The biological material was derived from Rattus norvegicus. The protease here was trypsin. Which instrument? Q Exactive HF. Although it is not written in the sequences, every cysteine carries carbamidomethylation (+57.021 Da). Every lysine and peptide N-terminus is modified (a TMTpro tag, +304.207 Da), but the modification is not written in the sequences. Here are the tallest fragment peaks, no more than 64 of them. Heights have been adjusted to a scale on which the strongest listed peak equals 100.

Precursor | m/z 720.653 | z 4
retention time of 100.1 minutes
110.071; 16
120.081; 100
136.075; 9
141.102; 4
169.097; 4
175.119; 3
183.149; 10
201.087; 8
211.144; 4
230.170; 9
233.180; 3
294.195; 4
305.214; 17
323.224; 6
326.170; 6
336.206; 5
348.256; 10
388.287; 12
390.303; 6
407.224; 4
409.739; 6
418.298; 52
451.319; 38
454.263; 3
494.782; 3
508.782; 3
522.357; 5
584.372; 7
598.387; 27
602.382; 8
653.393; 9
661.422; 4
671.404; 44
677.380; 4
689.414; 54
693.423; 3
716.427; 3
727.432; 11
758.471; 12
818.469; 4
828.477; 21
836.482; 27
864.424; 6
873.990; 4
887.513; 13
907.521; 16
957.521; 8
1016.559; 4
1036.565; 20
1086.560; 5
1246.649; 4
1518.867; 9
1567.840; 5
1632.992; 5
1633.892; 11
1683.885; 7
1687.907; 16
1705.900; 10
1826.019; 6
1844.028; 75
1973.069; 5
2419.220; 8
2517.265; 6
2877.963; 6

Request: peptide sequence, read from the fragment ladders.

For precursor m/z 720.653 and charge 4+: neutral mass 2878.583 Da.

y series, read from the C-terminus, starting from water plus a proton (19.018):
y1 451.319: +432.301 = K(+304.21)
y2 598.387: +147.068 = F
y3 727.432: +129.045 = E
y4 828.477: +101.045 = T
y5 957.521: +129.044 = E
y6 1086.560: +129.039 = E
y7 1518.867: +432.307 = K(+304.21)
y8 1633.892: +115.025 = D
y10 1844.028: +210.136 = maybe L/I + P; order not shown
y11 1973.069: +129.041 = E
Last y ion to MH+: 906.52 = residues left unassigned

From the N-terminus, the b series, with one proton (1.007) as its origin:
b1 418.298: +417.291 = L/I with the terminal +304.21
b3 602.382: +184.084 = maybe P + S; order not shown
b4 689.414: +87.032 = S
b5 836.482: +147.068 = F
b6 907.521: +71.039 = A
b7 1036.565: +129.044 = E

Putting the steps together: L<184.084>SFAE<210.136>DKEETEFK. This is not a full sequence. L = Leu or Ile.

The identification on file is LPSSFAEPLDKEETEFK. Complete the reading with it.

PS weighs 184.085, for the gap of 184.084.
PL weighs 210.137, for the gap of 210.136.
Whole peptide: calculated 2878.579 Da, measured 2878.583.

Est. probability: 0.99
Assignments:
451.319	y1 +K
598.387	y2 +F
727.432	y3 +E
828.477	y4 +T
957.521	y5 +E
1086.560	y6 +E
1518.867	y7 +K
1633.892	y8 +D
873.990	y9^2 +L
1844.028	y10 +P
1973.069	y11 +E
418.298	b1 +L
602.382	b3 +PS
689.414	b4 +S
836.482	b5 +F
907.521	b6 +A
1036.565	b7 +E
1826.019	y10-H2O
584.372	b3-H2O
671.404	b4-H2O
818.469	b5-H2O
390.303	a1
661.422	a4
183.149	internal PL-CO
201.087	internal AE
211.144	internal PL
326.170	internal PLD
677.380	internal DKE
758.471	internal PLDK
887.513	internal PLDKE
1016.559	internal PLDKEE
120.081	imm(F)
305.214	whole tag